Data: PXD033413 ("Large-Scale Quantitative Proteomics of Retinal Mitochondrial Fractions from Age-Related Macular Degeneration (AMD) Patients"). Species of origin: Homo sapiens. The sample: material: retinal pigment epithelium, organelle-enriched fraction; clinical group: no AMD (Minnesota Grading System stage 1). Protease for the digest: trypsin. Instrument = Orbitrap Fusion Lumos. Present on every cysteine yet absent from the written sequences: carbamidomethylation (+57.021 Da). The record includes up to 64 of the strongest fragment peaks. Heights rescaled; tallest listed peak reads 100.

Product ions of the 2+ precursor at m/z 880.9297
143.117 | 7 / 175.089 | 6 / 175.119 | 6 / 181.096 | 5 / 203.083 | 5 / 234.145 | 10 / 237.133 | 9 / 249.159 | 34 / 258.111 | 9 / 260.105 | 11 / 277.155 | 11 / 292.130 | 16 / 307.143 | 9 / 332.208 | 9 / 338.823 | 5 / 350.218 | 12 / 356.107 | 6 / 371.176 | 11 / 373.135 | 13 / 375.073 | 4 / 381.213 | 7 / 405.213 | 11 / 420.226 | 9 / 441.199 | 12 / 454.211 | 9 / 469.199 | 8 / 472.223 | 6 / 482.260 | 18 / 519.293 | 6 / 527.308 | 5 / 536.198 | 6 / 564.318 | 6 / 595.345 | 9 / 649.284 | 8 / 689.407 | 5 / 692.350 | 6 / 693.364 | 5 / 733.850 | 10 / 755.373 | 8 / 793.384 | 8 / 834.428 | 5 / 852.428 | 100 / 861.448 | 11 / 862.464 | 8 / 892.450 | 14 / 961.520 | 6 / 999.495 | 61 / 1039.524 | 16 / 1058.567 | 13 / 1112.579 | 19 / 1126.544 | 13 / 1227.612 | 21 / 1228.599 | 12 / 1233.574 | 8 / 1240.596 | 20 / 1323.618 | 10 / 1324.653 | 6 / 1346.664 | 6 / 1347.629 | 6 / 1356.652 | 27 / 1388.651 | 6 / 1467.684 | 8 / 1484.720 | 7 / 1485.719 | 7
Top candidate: IYQEDIFPCLTFSK (0.99)
Modifications: only the fixed ones | Calculated monoisotopic mass: 1759.8491 Da | Share of listed intensity explained: 57% | From protein: Rab-3A-interacting protein (RAB3IP, Q96QF0) | Position in protein: 340-353
Fragment matches:
234.145  y2
249.159  a2
258.111  internal QE
277.155  b2
292.130  internal YQ
371.176  internal PCL
373.135  internal QED
381.213  y3
405.213  b3
472.223  internal PCLT
482.260  y4
536.198  internal YQED
595.345  y5
649.284  b5
733.850  y12-H2O^2
755.373  y6
852.428  y7
999.495  y8
1112.579  y9
1227.612  y10
1356.652  y11
1467.684  y12-NH3
1484.720  y12
1485.719  y12 iso1